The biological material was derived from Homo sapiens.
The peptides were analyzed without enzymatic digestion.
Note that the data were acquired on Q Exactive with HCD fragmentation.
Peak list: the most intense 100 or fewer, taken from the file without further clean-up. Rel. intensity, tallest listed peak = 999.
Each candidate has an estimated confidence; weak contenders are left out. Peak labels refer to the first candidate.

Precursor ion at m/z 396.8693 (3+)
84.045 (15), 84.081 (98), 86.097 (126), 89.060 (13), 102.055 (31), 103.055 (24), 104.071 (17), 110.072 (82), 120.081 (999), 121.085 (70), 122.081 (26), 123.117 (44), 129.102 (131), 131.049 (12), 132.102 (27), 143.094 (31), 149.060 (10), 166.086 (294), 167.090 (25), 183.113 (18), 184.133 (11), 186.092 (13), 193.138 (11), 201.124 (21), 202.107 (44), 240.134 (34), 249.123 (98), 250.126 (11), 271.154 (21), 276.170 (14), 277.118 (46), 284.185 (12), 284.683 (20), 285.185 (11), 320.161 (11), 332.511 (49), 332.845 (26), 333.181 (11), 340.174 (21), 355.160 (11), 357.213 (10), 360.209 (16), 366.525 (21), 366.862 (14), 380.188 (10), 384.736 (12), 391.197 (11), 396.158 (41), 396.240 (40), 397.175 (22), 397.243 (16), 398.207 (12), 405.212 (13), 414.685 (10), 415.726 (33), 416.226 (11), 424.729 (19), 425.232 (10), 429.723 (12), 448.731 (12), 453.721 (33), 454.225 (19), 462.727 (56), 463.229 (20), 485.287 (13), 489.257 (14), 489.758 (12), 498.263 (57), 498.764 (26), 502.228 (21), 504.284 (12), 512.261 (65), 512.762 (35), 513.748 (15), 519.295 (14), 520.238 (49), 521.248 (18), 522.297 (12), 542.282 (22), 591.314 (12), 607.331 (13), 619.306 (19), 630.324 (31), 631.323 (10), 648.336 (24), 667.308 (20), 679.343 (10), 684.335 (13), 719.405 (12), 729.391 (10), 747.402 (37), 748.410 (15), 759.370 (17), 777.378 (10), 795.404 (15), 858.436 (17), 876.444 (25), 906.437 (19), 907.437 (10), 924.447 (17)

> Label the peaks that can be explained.
166.086 -> y1 +F, 522.297 -> y4 +KEV, 277.118 -> b2 +FE, 405.212 -> b3 +K, 520.238 -> b4 +D, 667.308 -> b5 +F, 795.404 -> b6 +K, 924.447 -> b7 +E, 462.727 -> b7 2+, 512.261 -> b8 2+ +V, 504.284 -> y4-H2O, 502.228 -> b4-H2O, 906.437 -> b7-H2O, 453.721 -> b7-H2O 2+, 249.123 -> a2, 391.197 -> p-NH3 3+, 276.170 -> FK internal, 357.213 -> KEV internal, 519.295 -> KDFK internal, 84.045 -> E-H2O immonium, 84.081 -> K-NH3 immonium, 102.055 -> E immonium, 120.081 -> F immonium, 121.085 -> F immonium iso1, 167.090 -> y1 iso1, 250.126 -> a2 iso1, 454.225 -> b7-H2O 2+ iso1, 463.229 -> b7 2+ iso1, 512.762 -> b8 2+ iso1, 907.437 -> b7-H2O iso1

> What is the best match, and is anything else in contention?
FEKDFKEVF
Match confidence: secure

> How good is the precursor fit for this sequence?
The computed m/z is 396.8694; the error is therefore -0.2 ppm.

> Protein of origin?
Nuclear body protein SP140-like protein (SP140L, Q9H930), residues 563 to 571.

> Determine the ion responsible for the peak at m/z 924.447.
The ion b7 accounts for m/z 924.447: the first 7 residues (FEKDFKE), charge 1+.